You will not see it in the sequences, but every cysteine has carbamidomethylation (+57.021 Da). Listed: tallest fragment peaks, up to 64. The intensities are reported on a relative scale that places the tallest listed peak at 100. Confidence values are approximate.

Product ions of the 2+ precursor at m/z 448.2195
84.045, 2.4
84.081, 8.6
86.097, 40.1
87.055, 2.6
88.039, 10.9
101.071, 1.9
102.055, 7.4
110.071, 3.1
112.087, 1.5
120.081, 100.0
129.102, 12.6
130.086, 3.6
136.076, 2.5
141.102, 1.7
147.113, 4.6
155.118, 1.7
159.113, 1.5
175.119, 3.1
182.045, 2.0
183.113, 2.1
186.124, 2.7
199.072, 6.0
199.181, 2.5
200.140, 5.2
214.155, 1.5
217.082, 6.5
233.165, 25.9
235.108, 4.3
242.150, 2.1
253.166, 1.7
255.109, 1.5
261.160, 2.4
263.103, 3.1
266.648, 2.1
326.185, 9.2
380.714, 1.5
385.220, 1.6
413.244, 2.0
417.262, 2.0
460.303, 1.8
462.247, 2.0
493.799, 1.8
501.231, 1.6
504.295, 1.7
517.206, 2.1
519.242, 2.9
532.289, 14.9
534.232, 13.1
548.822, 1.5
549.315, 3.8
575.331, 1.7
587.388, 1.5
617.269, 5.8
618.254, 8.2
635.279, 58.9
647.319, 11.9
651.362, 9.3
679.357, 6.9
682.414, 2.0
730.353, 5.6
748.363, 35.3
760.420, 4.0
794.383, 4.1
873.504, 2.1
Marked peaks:
ion	m/z
y2 +KN	261.160
y4 +RN[Deamidated]	532.289
y4²⁺	266.648
y6 +SE	748.363
b2 +FS	235.108
b5 +ERN[Deamidated]	635.279
y6-H2O	730.353
b5-H2O	617.269
b5-NH3	618.254
int(SE-H2O)	199.072
int(SE)	217.082
immonium E-H2O	84.045
immonium K-NH3	84.081
immonium N	87.055
immonium E	102.055
immonium R-NH3	112.087
immonium F	120.081
Candidate: FSERN[Deamidated]KN
Probability: 0.90
Not ruled out: FSERNKN[Deamidated] (prob. 0.05)
Same sequence; the site is what is uncertain.
Monoisotopic mass: 894.4195 Da
Precursor error: +5.5 ppm
Explained intensity: 54%
Cleavages seen: 4 of 6
Order taken from the database: R4-N5, K6-N7

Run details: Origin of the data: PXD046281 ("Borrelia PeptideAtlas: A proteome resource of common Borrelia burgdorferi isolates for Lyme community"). Sample organism: Borreliella burgdorferi.